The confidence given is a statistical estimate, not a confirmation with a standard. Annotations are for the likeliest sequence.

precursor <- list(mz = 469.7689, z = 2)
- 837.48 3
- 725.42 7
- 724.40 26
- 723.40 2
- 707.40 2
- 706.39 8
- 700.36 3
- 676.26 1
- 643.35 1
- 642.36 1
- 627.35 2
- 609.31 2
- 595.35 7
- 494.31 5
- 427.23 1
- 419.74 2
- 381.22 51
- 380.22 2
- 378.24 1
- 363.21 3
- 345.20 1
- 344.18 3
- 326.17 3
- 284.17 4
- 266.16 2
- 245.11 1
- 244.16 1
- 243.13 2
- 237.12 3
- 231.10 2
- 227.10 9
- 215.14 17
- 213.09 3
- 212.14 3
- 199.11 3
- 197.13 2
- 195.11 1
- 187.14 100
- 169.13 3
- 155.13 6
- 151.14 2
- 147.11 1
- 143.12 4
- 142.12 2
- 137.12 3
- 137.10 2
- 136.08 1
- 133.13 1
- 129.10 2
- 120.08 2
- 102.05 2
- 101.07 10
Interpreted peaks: y1 +K(+8) = 155.13, y2 +E = 284.17, y3 +P = 381.22, y4 +L = 494.31, y5 +T = 595.35, y6 +E = 724.40, y7 +L = 837.48, b2 +TL = 215.14, b3 +E = 344.18, y1-H2O = 137.12, y2-H2O = 266.16, y3-H2O = 363.21, y6-H2O = 706.39, b2-H2O = 197.13, b3-H2O = 326.17, a2 = 187.14, int. PE-CO = 199.11, int. ET-H2O = 213.09, int. PE = 227.10, int. ET = 231.10, int. LE = 243.13, E immonium = 102.05
Best match: TLETLPEK(+8) [near certain]
Monoisotopic mass: 937.5212 Da
Mass error: +2.2 ppm
Explained intensity: 79%
Protein match: Porphobilinogen deaminase (HMBS, P08397)
Residues: 133-140
Organism: Homo sapiens
Neutral mass: 937.523 Da

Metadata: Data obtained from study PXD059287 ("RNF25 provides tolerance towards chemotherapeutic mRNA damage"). The sample under study is from Homo sapiens. Sample details: strain: HAP1; material: cells; dose: 5 µM; time: 4 hours; extract: diGly (ubiquitin remnant) peptide enrichment. The digesting enzyme was trypsin. Fragmentation was carried out by HCD, with Q Exactive Plus as the instrument.